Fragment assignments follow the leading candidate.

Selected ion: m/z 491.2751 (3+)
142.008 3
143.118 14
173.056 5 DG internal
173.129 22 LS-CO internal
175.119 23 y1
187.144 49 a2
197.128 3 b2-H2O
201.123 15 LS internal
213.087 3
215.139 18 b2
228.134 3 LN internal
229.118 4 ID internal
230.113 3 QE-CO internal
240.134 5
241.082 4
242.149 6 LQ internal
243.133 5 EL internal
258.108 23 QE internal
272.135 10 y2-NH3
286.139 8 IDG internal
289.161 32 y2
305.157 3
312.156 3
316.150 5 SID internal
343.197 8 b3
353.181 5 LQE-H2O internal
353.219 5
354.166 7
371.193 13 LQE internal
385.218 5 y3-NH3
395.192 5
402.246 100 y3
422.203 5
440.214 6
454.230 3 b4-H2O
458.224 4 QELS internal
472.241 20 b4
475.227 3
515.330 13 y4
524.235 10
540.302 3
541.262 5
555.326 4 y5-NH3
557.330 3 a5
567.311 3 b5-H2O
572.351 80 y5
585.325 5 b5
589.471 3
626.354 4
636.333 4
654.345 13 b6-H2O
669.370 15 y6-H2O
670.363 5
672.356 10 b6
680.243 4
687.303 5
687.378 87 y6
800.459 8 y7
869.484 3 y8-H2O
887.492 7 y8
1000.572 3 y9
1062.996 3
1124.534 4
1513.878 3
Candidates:
#1 TLQELSIDGLLNR: confident, 99%
Molecular formula: C63H110N18O22 | Calculated mass: 1470.8042 Da | Precursor error: -0.5 ppm | Explained intensity: 84% | Bonds covered: 11 of 12 | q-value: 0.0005 | Source protein: PAX3- and PAX7-binding protein 1 (PAXBP1, Q9Y5B6) | Location: 794-806 | Organism: Homo sapiens | Residues the ladder does not order: T1-L2

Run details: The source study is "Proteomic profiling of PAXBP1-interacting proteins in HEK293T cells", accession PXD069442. The sample was taken from Homo sapiens. Coomassie-stained gel slices destained, reduced (DTT), alkylated (iodoacetamide), trypsin-digested overnight; peptides on Acclaim PepMap C18 nano-column, EASY-nLC 1200, Orbitrap Exploris 480 with FAIMS (CV -45 V), DDA, HCD NCE 29%. The sample: strain: HEK293T; material: cells; extract: in-gel tryptic digest of gel slices. Proteins were cut into peptides with trypsin. Peptides were fragmented with HCD.